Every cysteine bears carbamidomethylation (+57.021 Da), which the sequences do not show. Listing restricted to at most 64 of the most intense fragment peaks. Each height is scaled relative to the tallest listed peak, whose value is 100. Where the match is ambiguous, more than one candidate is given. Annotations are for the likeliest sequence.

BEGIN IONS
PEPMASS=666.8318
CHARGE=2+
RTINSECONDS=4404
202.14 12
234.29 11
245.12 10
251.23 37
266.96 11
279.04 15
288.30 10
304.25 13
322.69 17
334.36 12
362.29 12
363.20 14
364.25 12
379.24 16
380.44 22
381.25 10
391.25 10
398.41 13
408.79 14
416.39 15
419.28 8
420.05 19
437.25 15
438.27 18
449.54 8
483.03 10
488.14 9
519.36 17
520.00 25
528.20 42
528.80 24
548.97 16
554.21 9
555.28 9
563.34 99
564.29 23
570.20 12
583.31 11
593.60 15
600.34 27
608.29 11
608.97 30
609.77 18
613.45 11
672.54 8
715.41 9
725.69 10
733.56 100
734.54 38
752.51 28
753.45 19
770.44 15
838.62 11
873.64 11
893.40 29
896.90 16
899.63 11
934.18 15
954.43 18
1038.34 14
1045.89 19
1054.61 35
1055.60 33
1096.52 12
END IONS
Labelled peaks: 251.23 = a2; 279.04 = b2; 288.30 = y2; 362.29 = b3-H2O; 380.44 = b3; 398.41 = y3-H2O; 416.39 = y3; 419.28 = b4-H2O; 437.25 = b4; 528.20 = y9++; 563.34 = y4; 564.29 = y4 13C; 600.34 = b5; 733.56 = y6; 734.54 = y6 13C; 752.51 = b7-H2O; 770.44 = b7; 1054.61 = y9
Best candidate: DYTGYGLFQIR
Confidence in the match: 0.99
Calculated mass: 1331.6510 Da
Matched intensity: 45%
Bond coverage: 7 of 10
Protein match: Lysozyme like 4 (LYZL4, A0A8D1GZ77)
Residues: 69-79
Species: Sus scrofa
Neutral mass: 1331.649 Da
Termini: one end was not made by the enzyme
Order not shown by the fragments: D1-Y2, G6-L7, I10-R11

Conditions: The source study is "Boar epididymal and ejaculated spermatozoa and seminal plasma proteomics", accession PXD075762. The sample analysed here came from Sus scrofa domesticus. Sample details: strain: Pietrain; material: ejaculated spermatozoa; health: mature fertile; fraction: gel band 18; extract: SDS extraction, SDS-PAGE in-gel tryptic digest. Peptides were produced with trypsin as the protease. Which instrument and fragmentation? LTQ Orbitrap Velos and CID. Low-resolution MS/MS; allow 0.5 m/z on fragment masses.